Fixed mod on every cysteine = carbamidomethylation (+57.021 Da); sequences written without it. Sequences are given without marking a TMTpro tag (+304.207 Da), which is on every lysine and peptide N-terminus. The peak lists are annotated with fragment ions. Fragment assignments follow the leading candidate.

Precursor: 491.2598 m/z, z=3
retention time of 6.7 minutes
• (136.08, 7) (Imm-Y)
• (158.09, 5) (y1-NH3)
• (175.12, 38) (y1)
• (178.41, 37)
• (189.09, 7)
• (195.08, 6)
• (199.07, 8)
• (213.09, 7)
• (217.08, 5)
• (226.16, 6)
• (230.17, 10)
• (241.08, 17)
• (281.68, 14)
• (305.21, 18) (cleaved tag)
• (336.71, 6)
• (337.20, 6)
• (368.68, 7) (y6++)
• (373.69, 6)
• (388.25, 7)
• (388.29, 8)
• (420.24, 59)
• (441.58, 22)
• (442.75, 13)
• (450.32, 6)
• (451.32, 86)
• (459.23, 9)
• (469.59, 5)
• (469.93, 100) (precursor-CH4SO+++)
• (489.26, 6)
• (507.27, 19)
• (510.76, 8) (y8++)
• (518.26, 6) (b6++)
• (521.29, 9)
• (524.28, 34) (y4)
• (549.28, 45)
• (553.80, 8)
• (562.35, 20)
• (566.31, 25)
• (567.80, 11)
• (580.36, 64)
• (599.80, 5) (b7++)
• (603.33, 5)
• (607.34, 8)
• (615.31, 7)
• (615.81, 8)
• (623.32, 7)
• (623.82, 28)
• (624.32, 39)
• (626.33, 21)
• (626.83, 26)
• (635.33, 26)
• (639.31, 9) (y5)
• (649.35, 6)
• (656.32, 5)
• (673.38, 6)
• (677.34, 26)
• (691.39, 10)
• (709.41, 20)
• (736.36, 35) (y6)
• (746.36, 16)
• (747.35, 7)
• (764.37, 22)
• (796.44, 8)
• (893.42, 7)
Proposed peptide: M(+15.99)QRPDSYVR
Reliability: 90%
Also possible: none close
Mods: oxidation on M1
Precursor mass error: +0.1 ppm
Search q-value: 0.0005
Protein match: (Lyso)-N-acylphosphatidylethanolamine lipase (ABHD4, Q8TB40)
Location: 303-311
Observed mass: 1470.758 Da

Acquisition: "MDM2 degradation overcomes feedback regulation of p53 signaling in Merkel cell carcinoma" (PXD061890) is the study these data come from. Derived from Homo sapiens. Cells lysed in 8 M urea/EPPS, reduced (TCEP), alkylated (iodoacetamide), methanol-chloroform precipitated, trypsin digested, TMT labelled and fractionated; analysed on Orbitrap Fusion Lumos. Cleaved with trypsin. Acquisition: HCD on Orbitrap Fusion Lumos.